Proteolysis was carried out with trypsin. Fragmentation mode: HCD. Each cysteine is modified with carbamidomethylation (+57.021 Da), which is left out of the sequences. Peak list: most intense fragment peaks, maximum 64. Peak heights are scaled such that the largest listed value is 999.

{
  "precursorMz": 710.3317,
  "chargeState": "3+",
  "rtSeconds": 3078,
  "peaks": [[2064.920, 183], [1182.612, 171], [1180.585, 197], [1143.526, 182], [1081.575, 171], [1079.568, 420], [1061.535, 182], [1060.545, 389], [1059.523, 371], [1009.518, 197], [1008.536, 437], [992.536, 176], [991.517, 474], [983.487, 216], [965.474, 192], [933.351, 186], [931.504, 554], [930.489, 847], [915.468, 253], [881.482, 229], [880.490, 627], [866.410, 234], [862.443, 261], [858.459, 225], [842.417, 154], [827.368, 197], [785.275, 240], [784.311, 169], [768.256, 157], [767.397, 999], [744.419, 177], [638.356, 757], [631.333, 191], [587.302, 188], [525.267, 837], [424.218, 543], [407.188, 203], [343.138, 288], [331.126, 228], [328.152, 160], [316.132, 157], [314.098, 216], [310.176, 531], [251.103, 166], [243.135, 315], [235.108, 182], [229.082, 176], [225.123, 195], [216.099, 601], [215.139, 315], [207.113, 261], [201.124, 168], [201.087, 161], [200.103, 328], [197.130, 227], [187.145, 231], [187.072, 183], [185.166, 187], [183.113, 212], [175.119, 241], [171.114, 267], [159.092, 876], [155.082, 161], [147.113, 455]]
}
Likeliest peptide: TNDEGNGNFTAQLELTNYK (high, 99%)
Monoisotopic mass: 2127.9709 Da; Precursor error: +1.1 ppm; Explained intensity: 40%; Cleavages seen: 11 of 18; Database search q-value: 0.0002; Observed mass: 2127.973 Da
Matched peaks: y1 = 147.113, b2 = 216.099, y2 = 310.176, b3-NH3 = 314.098, b3 = 331.126, internal GNGN = 343.138, y3-NH3 = 407.188, y3 = 424.218, y4 = 525.267, y5 = 638.356, y6 = 767.397, b8-NH3 = 785.275, y7 = 880.490, y8-NH3 = 991.517, y8 = 1008.536, y9 = 1079.568